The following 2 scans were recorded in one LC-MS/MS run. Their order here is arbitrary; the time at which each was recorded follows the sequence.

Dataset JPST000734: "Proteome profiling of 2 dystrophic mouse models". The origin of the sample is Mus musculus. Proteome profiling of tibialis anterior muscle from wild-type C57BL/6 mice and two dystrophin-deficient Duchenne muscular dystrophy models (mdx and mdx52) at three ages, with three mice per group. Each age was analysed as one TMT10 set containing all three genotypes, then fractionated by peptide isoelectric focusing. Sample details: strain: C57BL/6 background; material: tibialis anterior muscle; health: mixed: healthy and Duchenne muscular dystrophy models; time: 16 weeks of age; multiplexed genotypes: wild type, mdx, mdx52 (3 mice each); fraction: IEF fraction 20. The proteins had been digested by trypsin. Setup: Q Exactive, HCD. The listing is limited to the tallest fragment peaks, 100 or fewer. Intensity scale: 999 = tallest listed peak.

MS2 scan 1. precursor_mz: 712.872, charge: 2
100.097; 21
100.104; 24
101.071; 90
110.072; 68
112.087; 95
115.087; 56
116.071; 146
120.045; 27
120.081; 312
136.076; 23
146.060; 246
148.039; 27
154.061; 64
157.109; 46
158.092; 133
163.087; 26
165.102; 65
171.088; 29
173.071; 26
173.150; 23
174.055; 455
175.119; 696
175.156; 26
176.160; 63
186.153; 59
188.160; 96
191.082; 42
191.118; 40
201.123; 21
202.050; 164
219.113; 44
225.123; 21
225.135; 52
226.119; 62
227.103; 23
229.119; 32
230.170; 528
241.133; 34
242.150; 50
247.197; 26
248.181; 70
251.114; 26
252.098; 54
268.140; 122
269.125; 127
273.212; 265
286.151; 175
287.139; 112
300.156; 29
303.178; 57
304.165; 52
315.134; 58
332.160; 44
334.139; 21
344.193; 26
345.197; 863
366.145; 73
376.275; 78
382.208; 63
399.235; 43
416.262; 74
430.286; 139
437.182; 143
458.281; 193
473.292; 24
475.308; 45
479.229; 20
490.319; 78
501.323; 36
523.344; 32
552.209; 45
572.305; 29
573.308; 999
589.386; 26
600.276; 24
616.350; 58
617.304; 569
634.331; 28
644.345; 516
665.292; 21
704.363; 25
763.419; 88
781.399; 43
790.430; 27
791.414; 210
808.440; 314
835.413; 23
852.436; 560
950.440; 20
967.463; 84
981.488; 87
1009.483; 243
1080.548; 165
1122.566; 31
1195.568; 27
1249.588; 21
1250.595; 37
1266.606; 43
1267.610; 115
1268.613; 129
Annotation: y1+ +R at 175.119, y2+ +Q at 303.178, y3+ +L at 416.262, y4+ +W(diox) at 634.331, y5+ +F at 781.399, y6+ +A at 852.436, y7+ +D at 967.463, y8+ +I at 1080.548, b1+ +(tmt)-D at 345.197, b2+ +I at 458.281, b3+ +D at 573.308, b4+ +A at 644.345, b5+ +F at 791.414, b6+ +W(diox) at 1009.483, b7+ +L at 1122.566, y1-H2O+ at 157.109, y1-NH3+ at 158.092, y2-NH3+ at 286.151, y3-NH3+ at 399.235, y4-NH3+ at 617.304, y6-NH3+ at 835.413, y7-NH3+ at 950.440, a2+ at 430.286, a4+ at 616.350, a5+ at 763.419, a6+ at 981.488, precursor-NH3++ at 704.363, AF-CO internal at 191.118, ID-CO internal at 201.123, AF internal at 219.113, ID internal at 229.119, LQ internal at 242.150, IDA internal at 300.156, W(diox)L-CO internal at 304.165, W(diox)L internal at 332.160, DAF internal at 334.139, FW(diox) internal at 366.145, AFW(diox) internal at 437.182, FW(diox)L internal at 479.229, DAFW(diox) internal at 552.209, imm(Q) at 101.071, imm(R-NH3) at 112.087, imm(F) at 120.081, tag ion at 230.170
Possible sequences:
#1 (tmt)-DIDAFW(diox)LQR 0.90
RT (min): 53.3

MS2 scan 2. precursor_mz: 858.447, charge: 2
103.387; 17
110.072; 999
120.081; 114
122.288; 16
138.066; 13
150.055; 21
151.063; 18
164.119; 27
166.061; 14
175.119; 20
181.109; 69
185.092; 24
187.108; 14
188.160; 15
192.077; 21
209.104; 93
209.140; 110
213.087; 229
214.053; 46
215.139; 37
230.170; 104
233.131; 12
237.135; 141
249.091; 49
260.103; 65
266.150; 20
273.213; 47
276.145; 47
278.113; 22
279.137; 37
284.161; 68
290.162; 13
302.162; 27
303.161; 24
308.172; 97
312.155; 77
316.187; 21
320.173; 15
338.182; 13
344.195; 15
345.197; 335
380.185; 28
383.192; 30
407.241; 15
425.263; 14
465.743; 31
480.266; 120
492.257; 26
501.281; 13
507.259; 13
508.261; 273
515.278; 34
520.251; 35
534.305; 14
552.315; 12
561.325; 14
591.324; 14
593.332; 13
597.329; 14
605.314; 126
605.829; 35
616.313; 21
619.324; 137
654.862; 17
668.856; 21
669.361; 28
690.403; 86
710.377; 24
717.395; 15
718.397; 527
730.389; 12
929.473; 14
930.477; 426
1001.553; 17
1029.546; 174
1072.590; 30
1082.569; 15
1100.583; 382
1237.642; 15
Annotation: y2+ +M(ox)L at 279.137, y3+ +T at 380.185, y5+ +HV at 616.313, b1+ +(tmt)-D at 345.197, b2+ +Y at 508.261, b3+ +P at 605.314, b4+ +L at 718.397, b6+ +PD at 930.477, b7+ +V at 1029.546, b8+ +A at 1100.583, b9+ +H at 1237.642, b9++ at 619.324, b10++ +V at 668.856, y2-CH4SO+ at 215.139, y3-CH4SO+ at 316.187, y5-CH4SO+ at 552.315, b8-H2O+ at 1082.569, b11-H2O++ at 710.377, a2+ at 480.266, a4+ at 690.403, a7+ at 1001.553, a8+ at 1072.590, AH-CO internal at 181.109, PD-CO internal at 185.092, AH internal at 209.104, HV-CO internal at 209.140, PD internal at 213.087, HV internal at 237.135, TM(ox) internal at 249.091, VAH internal at 308.172, PDV internal at 312.155, HVT-H2O internal at 320.173, HVT internal at 338.182, PDVA internal at 383.192, VAHV internal at 407.241, PDVAH internal at 520.251, PLPDVA internal at 593.332, imm(H) at 110.072, tag ion at 230.170, b10++ isotope at 669.361
Possible sequences:
#1 (tmt)-DYPLPDVAHVTM(ox)L 0.99
RT (min): 56.0